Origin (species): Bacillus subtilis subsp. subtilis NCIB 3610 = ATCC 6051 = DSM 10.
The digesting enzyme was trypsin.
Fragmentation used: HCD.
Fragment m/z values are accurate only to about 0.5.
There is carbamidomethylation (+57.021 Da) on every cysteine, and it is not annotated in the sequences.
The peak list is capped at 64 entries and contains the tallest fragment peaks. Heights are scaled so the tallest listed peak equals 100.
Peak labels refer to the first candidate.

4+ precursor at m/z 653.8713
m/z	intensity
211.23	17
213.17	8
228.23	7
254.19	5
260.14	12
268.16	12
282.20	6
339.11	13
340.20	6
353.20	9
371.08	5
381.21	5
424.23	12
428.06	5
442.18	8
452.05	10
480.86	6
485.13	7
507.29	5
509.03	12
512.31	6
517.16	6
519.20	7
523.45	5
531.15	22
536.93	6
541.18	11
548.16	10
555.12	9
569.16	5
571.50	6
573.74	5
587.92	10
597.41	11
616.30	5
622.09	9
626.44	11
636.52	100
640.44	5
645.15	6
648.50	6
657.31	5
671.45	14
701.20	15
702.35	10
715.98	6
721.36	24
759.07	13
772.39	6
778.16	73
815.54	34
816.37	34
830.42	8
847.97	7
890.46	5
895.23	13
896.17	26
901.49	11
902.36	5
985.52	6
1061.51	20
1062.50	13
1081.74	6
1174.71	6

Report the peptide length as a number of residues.
A total of 26 residues.

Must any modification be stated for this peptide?
No, nothing to report.

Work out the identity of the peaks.
254.19  a3
260.14  y2
282.20  b3
339.11  b4
424.23  a5
531.15  y5 or y10++
587.92  y11++
597.41  y17+++
626.44  y6-H2O
636.52  y12++
671.45  b14++
721.36  y21+++
759.07  y22+++
778.16  y23+++
815.54  y24+++
830.42  y8
895.23  y17++
901.49  y9
902.36  y9 isotope
1061.51  y10
1062.50  y10 isotope
1174.71  y11

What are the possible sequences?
{"APLGLGSVKPNIGHPLCAEGIASLIK": "99%"}

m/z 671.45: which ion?
What appears at m/z 671.45 is b14++, namely the first 14 residues (APLGLGSVKPNIGH), charge 2+.